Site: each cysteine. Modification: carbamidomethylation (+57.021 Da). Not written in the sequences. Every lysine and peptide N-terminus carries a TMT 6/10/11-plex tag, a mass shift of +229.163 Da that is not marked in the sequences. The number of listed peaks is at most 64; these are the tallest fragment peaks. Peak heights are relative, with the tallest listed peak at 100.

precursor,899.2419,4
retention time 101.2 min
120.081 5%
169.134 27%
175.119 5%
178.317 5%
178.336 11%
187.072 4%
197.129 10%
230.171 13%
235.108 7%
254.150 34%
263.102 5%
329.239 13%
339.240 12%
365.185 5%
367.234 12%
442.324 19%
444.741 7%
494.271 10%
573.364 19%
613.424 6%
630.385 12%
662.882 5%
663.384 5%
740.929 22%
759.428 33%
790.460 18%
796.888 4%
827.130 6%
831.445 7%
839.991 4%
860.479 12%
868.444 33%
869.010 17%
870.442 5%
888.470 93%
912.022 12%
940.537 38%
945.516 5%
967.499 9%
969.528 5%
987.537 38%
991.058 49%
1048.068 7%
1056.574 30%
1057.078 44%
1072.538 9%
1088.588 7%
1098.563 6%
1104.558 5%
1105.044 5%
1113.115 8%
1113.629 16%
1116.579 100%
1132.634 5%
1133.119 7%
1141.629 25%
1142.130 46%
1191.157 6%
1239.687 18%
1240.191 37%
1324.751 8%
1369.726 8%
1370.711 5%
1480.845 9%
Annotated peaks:
mz,ion
175.119,y1 +R
967.499,y8
1324.751,y9 +K
662.882,y9++
1480.845,y11 +GV
740.929,y11++
790.460,y12++ +V
839.991,y13++ +V
912.022,y15++ +SG
940.537,y16++ +G
991.058,y17++ +T
1056.574,y18++ +M
1113.115,y19++ +L
1141.629,y20++ +G
1191.157,y21++ +V
1239.687,y22++ +P
329.239,b1 +V
442.324,b2 +I
573.364,b3 +M
630.385,b4 +G
759.428,b5 +E
888.470,b6 +E
987.537,b7 +V
1116.579,b8 +E
1369.726,b11 +PVG
1048.068,y18-NH3++
1132.634,y20-H2O++
1133.119,y20-NH3++
969.528,b7-H2O
1098.563,b8-H2O
860.479,a6
1088.588,a8
169.134,PV-CO internal
187.072,GE internal
197.129,PV internal
235.108,FS internal
254.150,PVG internal
367.234,PVGL internal
613.424,VGVK internal
120.081,imm(F)
230.171,cleaved tag
663.384,y9++ M+1
1057.078,y18++ M+1
1142.130,y20++ M+1
1240.191,y22++ M+1
Best hit: VIMGEEVEPVGLMTGSGVVGVKVPQFSFSR (confidence 99%)
PTMs: only the fixed ones; Elemental formula: C156[13C]8H267N37[15N]2O46S2; Precursor mass error: -0.5 ppm; Matched intensity: 84%; Protein match: Multifunctional protein CAD (CAD, P27708); Observed mass: 3592.938 Da; Residues the ladder does not order: S16-G17, G20-V21, V23-S29

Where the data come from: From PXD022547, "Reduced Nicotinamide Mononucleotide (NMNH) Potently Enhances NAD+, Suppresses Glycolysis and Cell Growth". The sample was sourced from Homo sapiens. The sample: material: cultured cells. The sample was digested using trypsin. Run on Orbitrap Fusion Lumos, fragmented with HCD.